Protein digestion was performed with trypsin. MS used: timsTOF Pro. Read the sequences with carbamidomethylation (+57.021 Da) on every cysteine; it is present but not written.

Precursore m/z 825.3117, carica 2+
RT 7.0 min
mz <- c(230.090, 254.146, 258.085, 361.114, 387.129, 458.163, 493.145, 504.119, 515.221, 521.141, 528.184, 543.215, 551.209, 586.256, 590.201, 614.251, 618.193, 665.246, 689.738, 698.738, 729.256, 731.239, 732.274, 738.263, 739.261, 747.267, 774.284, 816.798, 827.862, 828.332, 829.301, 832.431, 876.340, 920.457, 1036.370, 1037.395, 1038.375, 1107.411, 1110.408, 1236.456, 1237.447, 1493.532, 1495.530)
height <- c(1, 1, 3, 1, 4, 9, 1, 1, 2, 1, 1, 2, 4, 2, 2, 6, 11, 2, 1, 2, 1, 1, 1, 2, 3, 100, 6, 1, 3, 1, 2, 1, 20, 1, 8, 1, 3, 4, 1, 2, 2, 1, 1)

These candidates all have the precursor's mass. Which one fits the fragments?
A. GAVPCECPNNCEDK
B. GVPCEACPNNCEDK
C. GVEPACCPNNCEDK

B
Ion matches (b and y): 6 for A, 13 for B and 8 for C.

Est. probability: 99%
Fragment matches: 747.267 (y12^2+), 876.340 (y7), 618.193 (internal PCEAC), 458.163 (internal PCEA), 1036.370 (y8), 614.251 (b6), 774.284 (b7), 551.209 (y4), 387.129 (internal PCE), 1107.411 (y9), 258.085 (internal PC), 738.263 (y12-H2O^2+), 543.215 (b5), 1236.456 (y10), 665.246 (y5), 586.256 (a6), 698.738 (y11^2+), 515.221 (a5), 521.141 (internal CEAC), 254.146 (b3), 1493.532 (y12), 816.798 (prec-NH3^2+), 361.114 (internal CEA), 689.738 (y11-H2O^2+)